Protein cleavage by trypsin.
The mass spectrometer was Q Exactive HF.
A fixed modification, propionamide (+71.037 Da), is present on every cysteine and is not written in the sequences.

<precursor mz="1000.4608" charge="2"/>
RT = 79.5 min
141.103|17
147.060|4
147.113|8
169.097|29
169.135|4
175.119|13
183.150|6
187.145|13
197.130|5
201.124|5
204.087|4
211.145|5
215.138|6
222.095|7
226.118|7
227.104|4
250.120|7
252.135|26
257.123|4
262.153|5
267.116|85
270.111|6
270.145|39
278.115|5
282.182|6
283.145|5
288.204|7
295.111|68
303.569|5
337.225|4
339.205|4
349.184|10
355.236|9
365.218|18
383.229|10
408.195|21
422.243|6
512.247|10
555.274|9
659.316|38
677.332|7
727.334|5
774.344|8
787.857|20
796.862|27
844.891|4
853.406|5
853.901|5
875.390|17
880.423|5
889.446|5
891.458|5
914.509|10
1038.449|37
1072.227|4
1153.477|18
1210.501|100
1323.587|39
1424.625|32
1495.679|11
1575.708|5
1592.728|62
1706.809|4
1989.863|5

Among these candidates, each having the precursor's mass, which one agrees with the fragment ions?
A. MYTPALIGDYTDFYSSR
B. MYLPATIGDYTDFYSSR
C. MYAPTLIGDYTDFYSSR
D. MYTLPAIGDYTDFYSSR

MYLPATIGDYTDFYSSR, candidate B.

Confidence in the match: confident, 99%
Fragment matches: y10 (1210.501), a2 (267.116), b2 (295.111), y14 (1592.728), internal-PAT (270.145), y11 (1323.587), y5 (659.316), y8 (1038.449), y12 (1424.625), internal-PA (169.097), y14 2+ (796.862), internal-PAT-H2O (252.135), b3 (408.195), y14-H2O 2+ (787.857), y9 (1153.477), y7 (875.390), internal-PA-CO (141.103), y1 (175.119), internal-TI-CO (187.145), y13 (1495.679), y4 (512.247), internal-LPAT (383.229), y3 (349.184), internal-PATIGD (555.274), y6 (774.344), b6 (677.332), internal-LP-CO (183.150), internal-TI (215.138), internal-LPA (282.182), y15 2+ 13C (853.901), internal-LP (211.145), y14-NH3 (1575.708), y15 2+ (853.406), internal-TI-H2O (197.130), y2 (262.153), y15-NH3 2+ (844.891)